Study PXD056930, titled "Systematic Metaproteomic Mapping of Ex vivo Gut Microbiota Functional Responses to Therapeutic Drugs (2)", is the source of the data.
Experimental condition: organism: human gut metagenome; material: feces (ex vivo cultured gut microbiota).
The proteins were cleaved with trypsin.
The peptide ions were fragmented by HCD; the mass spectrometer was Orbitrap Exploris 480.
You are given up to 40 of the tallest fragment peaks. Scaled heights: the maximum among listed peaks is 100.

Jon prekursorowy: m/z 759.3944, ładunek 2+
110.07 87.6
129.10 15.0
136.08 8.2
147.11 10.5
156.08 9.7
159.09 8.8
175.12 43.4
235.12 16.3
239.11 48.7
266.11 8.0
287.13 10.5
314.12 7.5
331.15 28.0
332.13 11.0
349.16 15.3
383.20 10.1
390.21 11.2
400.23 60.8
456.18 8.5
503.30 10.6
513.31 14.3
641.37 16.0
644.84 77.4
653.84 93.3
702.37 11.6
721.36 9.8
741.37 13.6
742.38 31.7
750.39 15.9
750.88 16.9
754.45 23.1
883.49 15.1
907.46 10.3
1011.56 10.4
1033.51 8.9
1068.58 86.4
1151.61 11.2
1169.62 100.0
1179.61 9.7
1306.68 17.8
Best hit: NPHTGQEIQIPAGR (99%)
Modified residues: none | Precursor error: -0.3 ppm | Intensity explained: 81% | Bonds covered: 10 of 13 | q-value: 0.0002 | Residues whose order the peaks leave open: G5-Q6, P11-G13
Explained peaks:
m/z 175.12: y1 +R
m/z 400.23: y4 +PAG
m/z 513.31: y5 +I
m/z 641.37: y6 +Q
m/z 754.45: y7 +I
m/z 883.49: y8 +E
m/z 1068.58: y10 +GQ
m/z 1169.62: y11 +T
m/z 1306.68: y12 +H
m/z 653.84: y12++
m/z 702.37: y13++ +P
m/z 349.16: b3 +NPH
m/z 383.20: y4-NH3
m/z 1151.61: y11-H2O
m/z 644.84: y12-H2O++
m/z 331.15: b3-H2O
m/z 332.13: b3-NH3
m/z 750.39: precursor-H2O++
m/z 750.88: precursor-NH3++
m/z 235.12: internal PH
m/z 239.11: internal HT
m/z 287.13: internal TGQ
m/z 110.07: H immonium